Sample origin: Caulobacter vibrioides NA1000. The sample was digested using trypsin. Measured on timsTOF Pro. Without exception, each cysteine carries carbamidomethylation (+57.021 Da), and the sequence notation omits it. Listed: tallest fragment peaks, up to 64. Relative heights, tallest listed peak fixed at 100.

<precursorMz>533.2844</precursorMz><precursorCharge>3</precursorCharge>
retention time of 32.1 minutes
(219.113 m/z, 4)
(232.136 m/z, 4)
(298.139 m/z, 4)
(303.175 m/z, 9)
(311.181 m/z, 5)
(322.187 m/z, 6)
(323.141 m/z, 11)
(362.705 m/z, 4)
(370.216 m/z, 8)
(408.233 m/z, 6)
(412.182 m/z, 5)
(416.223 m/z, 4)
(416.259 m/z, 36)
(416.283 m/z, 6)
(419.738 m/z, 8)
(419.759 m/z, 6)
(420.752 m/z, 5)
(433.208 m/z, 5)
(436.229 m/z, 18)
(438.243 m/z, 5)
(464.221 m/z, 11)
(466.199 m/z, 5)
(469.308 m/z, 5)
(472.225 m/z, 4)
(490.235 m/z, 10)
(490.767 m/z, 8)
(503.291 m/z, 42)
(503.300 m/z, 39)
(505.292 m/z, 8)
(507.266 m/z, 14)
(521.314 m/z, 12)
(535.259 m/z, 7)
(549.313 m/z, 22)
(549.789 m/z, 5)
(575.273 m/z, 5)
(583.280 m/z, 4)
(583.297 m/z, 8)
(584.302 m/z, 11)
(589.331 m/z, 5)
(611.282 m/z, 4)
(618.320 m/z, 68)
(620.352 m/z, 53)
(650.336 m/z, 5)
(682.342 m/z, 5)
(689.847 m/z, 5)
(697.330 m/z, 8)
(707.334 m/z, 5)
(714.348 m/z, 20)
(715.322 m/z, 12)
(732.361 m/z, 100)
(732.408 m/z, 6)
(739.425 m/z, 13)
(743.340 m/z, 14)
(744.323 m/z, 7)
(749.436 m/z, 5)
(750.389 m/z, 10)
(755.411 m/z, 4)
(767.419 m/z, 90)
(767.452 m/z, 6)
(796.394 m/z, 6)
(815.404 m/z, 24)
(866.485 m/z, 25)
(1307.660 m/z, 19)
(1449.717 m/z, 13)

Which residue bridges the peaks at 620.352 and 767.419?
It works out to 147.067, which fits phenylalanine (F) (residue mass 147.068).

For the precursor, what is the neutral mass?
Applying (m/z − 1.00728) × 3 yields 1596.831 Da.

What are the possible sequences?
  IANHLAFVNDSLAGR: 0.99

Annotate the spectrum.
232.136 [y2], 303.175 [y3], 416.259 [y4], 503.291 [y5], 618.320 [y6], 732.361 [y7], 416.223 [y8++], 650.336 [y12++], 436.229 [b4], 549.313 [b5], 620.352 [b6], 767.419 [b7], 866.485 [b8], 490.767 [b9++], 714.348 [y7-H2O], 750.389 [b7-NH3], 583.280 [b11-NH3++], 408.233 [a4], 521.314 [a5], 739.425 [a7], 219.113 [internal AF], 322.187 [internal HLA]

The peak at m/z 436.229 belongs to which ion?
The peak at m/z 436.229 is the ion b4, which here means the first 4 residues (IANH), charge 1+.

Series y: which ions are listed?
y2, y3, y4, y5, y6, y7, y8 and y12.

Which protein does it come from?
glutathione transferase (CCNA_03185, A0A0H3CBN5), residues 133 to 147.

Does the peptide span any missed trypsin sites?
Missed cleavages: none.